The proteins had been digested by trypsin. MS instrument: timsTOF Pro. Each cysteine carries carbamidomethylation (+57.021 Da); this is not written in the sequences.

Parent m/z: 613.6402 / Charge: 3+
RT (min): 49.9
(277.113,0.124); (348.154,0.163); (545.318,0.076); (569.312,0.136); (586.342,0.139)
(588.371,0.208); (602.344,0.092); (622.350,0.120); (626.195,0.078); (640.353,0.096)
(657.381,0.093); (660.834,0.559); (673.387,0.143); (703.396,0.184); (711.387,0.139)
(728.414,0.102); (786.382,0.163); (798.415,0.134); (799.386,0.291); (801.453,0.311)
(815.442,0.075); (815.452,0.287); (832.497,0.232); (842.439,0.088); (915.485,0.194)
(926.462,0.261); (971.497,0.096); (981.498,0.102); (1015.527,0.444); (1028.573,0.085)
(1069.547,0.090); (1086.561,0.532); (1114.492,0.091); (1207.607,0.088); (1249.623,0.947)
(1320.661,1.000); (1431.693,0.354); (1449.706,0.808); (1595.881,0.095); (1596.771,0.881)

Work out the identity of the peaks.
y5: 586.342
y6 +A: 657.381
y7 +A: 728.414
y8 +S: 815.452
y10 +AE: 1015.527
y11 +A: 1086.561
y12 +Y: 1249.623
y13 +A: 1320.661
y13++: 660.834
y14 +E: 1449.706
y15 +F: 1596.771
y5-NH3: 569.312
y6-NH3: 640.353
y7-NH3: 711.387
y8-NH3: 798.415
y14-H2O: 1431.693
internal FEA: 348.154

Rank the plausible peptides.
ELFEAYAAESAATGRPR (99%)

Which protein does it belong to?
chitinase (LOC109049481, A0A8C1PF88, Cyprinus carpio), residues 152 to 168; number of other genes with the same peptide: 11.

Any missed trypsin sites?
No missed cleavages.